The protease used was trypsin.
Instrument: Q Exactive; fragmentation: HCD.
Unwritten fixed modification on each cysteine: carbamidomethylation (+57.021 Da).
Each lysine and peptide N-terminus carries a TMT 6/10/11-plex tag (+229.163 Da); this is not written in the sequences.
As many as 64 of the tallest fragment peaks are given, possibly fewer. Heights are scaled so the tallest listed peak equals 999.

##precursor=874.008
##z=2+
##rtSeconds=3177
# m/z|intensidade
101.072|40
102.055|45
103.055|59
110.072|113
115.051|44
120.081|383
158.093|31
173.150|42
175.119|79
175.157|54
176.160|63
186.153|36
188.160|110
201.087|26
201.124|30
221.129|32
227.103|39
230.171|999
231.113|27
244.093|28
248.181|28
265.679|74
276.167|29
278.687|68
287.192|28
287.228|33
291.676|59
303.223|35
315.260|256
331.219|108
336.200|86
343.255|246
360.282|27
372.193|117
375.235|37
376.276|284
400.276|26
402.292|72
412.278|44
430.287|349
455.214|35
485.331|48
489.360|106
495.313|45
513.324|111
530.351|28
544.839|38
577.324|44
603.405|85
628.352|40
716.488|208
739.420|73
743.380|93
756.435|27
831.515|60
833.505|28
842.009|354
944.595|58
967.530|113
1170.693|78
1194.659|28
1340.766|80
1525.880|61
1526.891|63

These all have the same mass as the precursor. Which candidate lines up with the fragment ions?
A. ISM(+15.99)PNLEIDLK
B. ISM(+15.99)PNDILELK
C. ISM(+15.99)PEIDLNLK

Answer: C, ISM(+15.99)PEIDLNLK. Ion types: b and y; matched: 6 for A, 6 for B and 10 for C.

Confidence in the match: 99%
Labelled peaks: 230.171 [whole tag], 842.009 [precursor-CH4SO++], 430.287 [b2], 376.276 [y1], 315.260 [a1], 343.255 [b1], 716.488 [y4], 967.530 [b7-CH4SO], 513.324 [b3-CH4SO], 489.360 [y2], 603.405 [y3], 1340.766 [y10-CH4SO], 1170.693 [y8], 739.420 [b5-CH4SO], 402.292 [a2], 831.515 [y5], 944.595 [y6], 102.055 [imm E], 577.324 [b3], 412.278 [b2-H2O], 455.214 [int(PEID)], 1194.659 [b9-CH4SO]